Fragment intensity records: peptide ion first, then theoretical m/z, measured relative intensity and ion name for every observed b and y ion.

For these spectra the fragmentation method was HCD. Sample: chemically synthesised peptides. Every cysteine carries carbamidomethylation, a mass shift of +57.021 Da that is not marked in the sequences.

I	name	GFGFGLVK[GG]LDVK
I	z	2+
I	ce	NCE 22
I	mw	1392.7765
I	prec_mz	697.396
mz;height [%];Ion
147.113;24;y1
205.097;12;b2
246.181;28;y2
262.119;25;b3
361.208;22;y3
409.187;22;b4
466.208;9;b5
474.292;30;y4
493.306;7;y8++
566.840;31;y9++
579.293;25;b6
595.351;81;y10++
678.361;26;b7
716.430;64;y5
815.499;83;y6
920.499;19;b8
928.583;27;y7
985.604;100;y8
1033.583;21;b9
1132.672;11;y9
1148.610;25;b10
1189.694;19;y10
1247.678;30;b11

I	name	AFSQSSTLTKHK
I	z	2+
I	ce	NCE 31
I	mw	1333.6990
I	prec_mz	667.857
mz;height [%];Ion
147.113;22;y1
219.113;69;b2
284.172;41;y2
306.145;16;b3
412.267;14;y3
434.203;6;b4
451.259;4;y8++
513.314;24;y4
515.288;14;y9++
521.235;12;b5
558.804;100;y10++
594.804;6;b11++
626.398;12;y5
632.338;29;y11++
727.446;22;y6
814.478;39;y7
822.399;2;b8
901.510;80;y8
1029.569;14;y9
1116.601;57;y10

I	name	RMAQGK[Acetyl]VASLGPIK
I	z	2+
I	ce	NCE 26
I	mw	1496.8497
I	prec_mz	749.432
mz;height [%];Ion
147.113;31;y1
357.250;51;y3
414.271;53;y4
442.742;5;b8++
487.245;8;b4
527.355;17;y5
571.311;6;b11++
614.387;7;y6
619.837;5;b12++
671.382;5;y13++
676.379;9;b13++
685.424;9;y7
714.372;10;b6
784.493;9;y8
813.440;25;b7
884.477;26;b8
971.509;23;b9
1084.593;81;b10
1141.615;100;b11
1351.751;48;b13

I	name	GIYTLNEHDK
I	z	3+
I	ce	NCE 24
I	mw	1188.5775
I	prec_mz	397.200
mz;height [%];Ion
147.113;5;y1
171.113;27;b2
262.140;10;y2
321.646;2;y5++
334.176;2;b3
378.188;22;y6++
399.199;14;y3
428.712;42;y7++
510.243;100;y8++
528.241;11;y4
642.284;52;y5
755.368;78;y6
856.416;39;y7

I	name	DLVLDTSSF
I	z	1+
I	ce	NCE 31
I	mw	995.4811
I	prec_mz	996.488
mz;height [%];Ion
229.118;100;b2
253.118;11;y2
328.187;100;b3
441.271;11;b4
556.298;6;b5
657.345;5;b6
669.309;6;y6

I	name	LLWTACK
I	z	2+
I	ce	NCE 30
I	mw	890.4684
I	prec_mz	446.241
mz;height [%];Ion
147.113;4;y1
227.175;17;b2
307.143;25;y2
333.157;4;y5++
378.181;27;y3
479.228;38;y4
665.308;100;y5
778.392;19;y6

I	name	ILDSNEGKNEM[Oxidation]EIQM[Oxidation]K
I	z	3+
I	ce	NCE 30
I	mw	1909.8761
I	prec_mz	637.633
mz;height [%];Ion
147.113;77;y1
227.175;87;b2
294.148;100;y2
342.202;32;b3
422.207;73;y3
535.291;45;y4
620.289;24;y10++
664.333;39;y5
741.832;12;y12++
785.348;39;y13++
811.369;90;y6
842.861;65;y14++
899.403;26;y15++
940.411;40;y7
1054.454;57;y8

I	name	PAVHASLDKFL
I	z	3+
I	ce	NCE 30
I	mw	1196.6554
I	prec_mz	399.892
mz;height [%];Ion
132.102;39;y1
169.097;36;b2
203.116;100;b4++
238.634;29;b5++
268.166;18;b3
279.170;46;y2
282.150;32;b6++
338.692;3;b7++
396.206;20;b8++
405.224;90;b4
407.265;17;y3
460.253;9;b9++
465.756;25;y8++
476.262;33;b5
515.290;9;y9++
522.292;21;y4
533.788;6;b10++
550.809;13;y10++
563.294;25;b6
635.376;11;y5
676.378;9;b7
722.408;14;y6
791.405;25;b8
793.445;9;y7
919.500;2;b9
930.504;3;y8

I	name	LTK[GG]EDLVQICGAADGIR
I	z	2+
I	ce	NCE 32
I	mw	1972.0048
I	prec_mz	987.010
mz;height [%];Ion
175.119;12;y1
345.224;61;y3
457.277;7;b3
531.289;7;y5
659.347;20;y7
701.346;12;b5
814.430;11;b6
819.378;55;y8
913.499;12;b7
932.462;48;y9
1060.520;100;y10
1159.589;67;y11
1272.673;26;y12
1387.700;31;y13
1516.742;33;y14

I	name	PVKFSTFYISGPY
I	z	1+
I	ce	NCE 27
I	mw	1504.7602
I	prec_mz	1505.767
mz;height [%];Ion
197.128;1;b2
279.134;3;y2
325.223;9;b3
336.155;3;y3
423.187;3;y4
472.292;5;b4
536.271;2;y5
559.324;4;b5
660.372;8;b6
699.335;3;y6
807.440;36;b7
846.403;3;y7
970.503;54;b8
1034.483;3;y9
1083.587;100;b9
1170.619;52;b10
1181.551;2;y10
1227.641;50;b11
1309.646;9;y11
1324.694;5;b12

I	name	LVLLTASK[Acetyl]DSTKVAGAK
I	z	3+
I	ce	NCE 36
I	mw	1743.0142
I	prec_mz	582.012
mz;height [%];Ion
147.113;19;y1
213.160;100;b2
218.150;7;y2
275.171;19;y3
326.244;25;b3
346.208;22;y4
445.277;15;y5
523.796;19;y10++
567.312;60;y11++
602.830;44;y12++
653.354;82;y13++
674.420;9;y7
709.896;31;y14++
761.452;27;y8
766.438;25;y15++
876.479;57;y9
1046.584;23;y10
1133.616;47;y11
1204.653;22;y12
1305.701;15;y13